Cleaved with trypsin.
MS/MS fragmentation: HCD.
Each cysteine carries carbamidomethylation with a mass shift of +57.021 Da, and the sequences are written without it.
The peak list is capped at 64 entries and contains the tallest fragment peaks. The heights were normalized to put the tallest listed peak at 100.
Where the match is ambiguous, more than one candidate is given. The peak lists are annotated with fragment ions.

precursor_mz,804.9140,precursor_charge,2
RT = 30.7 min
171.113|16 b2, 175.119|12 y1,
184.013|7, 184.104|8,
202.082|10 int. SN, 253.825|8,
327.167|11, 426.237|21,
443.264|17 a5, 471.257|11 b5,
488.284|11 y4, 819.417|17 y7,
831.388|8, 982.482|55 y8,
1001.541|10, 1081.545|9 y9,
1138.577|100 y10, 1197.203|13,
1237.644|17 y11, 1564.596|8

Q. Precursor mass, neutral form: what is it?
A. The neutral mass is 1607.813 Da, from (m/z − 1.00728) × 2.

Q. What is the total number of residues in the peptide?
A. Residues: 15.

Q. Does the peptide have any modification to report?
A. No modification to report.

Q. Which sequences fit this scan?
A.
1. LGSNVGVYTTEALER (very strong, 99%)